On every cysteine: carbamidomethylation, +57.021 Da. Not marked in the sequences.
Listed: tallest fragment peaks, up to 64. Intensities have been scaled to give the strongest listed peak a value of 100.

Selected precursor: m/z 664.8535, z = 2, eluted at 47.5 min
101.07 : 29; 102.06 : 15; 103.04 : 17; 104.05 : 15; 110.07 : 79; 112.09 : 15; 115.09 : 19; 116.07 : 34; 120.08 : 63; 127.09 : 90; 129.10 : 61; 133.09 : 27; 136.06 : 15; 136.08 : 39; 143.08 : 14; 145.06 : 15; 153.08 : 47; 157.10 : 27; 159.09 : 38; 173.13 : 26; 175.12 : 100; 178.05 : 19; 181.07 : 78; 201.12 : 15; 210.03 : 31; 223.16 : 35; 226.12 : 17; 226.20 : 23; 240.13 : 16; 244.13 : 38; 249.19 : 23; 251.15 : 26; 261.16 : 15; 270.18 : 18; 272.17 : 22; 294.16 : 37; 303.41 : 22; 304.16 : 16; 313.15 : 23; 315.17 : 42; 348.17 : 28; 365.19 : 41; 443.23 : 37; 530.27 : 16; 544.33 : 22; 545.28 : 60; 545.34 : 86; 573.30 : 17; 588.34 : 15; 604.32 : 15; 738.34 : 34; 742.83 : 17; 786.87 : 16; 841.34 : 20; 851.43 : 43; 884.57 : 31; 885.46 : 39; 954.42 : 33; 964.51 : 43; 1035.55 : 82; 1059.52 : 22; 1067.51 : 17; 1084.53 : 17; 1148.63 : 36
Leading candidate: (+43.01)-HIAIISFAEER
Posterior probability: 0.90
Molecular formula: C59H93N17O18; Theoretical neutral mass: 1327.6884 Da; Error: +3.0 ppm; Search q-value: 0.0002; Measured neutral mass: 1327.692 Da; Stretches of unproven order: S6-E9
Interpreted peaks: 102.06 [imm E], 110.07 [imm H], 112.09 [imm R-17], 120.08 [imm F], 153.08 [a(1)], 175.12 [y(1)], 181.07 [b(1)], 294.16 [b(2)], 304.16 [y(2)], 365.19 [b(3)], 738.34 [y(6)], 851.43 [y(7)], 964.51 [y(8)], 1035.55 [y(9)], 1148.63 [y(10)]

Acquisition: In terms of species, the sample is from Candidatus Nitrospira inopinata. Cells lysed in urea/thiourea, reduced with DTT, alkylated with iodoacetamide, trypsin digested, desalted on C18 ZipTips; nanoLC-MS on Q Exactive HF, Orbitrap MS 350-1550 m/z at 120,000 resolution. enzyme=trypsin. Fragment spectra were generated by HCD and measured on Q Exactive HF.